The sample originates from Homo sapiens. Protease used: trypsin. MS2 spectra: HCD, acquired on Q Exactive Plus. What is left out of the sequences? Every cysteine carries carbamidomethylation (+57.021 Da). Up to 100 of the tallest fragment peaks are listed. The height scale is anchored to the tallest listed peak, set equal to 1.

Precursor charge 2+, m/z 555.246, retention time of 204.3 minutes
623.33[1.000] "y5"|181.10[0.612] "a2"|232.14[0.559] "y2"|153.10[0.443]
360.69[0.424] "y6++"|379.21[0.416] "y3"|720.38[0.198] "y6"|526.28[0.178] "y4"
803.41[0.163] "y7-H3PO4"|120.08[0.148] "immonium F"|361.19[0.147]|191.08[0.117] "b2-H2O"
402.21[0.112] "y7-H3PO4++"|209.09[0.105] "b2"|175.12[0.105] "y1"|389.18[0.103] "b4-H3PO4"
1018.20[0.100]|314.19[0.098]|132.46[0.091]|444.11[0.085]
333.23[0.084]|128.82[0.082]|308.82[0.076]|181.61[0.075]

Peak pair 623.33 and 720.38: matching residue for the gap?
The observed gap, 97.05, agrees with the residue mass of proline (P), 97.05.

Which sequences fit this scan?
(-17.03)-QPT(+79.97)PPFFGR
How sure: 99%

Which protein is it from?
RNA-binding protein 14 (RBM14, Q96PK6), residues 204 to 212.

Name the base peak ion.
The ion observed at m/z 623.33 is y5. It represents the last 5 residues (PFFGR), charge 1+.